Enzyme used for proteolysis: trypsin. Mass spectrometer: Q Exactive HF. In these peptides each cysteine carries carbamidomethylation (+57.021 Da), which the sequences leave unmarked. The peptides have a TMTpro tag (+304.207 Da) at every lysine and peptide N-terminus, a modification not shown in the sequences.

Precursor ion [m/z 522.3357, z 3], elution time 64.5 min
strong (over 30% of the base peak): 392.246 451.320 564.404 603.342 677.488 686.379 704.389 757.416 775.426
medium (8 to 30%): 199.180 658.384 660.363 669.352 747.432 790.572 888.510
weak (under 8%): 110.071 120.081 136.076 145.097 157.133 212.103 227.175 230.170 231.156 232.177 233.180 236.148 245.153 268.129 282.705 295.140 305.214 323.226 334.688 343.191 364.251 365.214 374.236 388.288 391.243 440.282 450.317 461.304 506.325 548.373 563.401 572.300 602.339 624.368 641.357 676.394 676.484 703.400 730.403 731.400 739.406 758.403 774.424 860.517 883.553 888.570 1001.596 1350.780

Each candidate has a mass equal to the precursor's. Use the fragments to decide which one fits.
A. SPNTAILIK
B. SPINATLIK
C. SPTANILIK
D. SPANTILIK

A, i.e. SPNTAILIK.

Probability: 0.99
Assignments: 199.180: internal IL-CO, 212.103: internal PN, 227.175: internal IL, 282.705: y2 2+, 305.214: tag ion, 364.251: a1, 392.246: b1, 451.320: y1, 461.304: a2, 564.404: y2, 603.342: b3, 676.394: a4, 677.488: y3, 686.379: b4-H2O, 704.389: b4, 747.432: a5, 757.416: b5-H2O, 758.403: b5-NH3, 775.426: b5, 790.572: y4, 860.517: a6, 888.510: b6, 1001.596: b7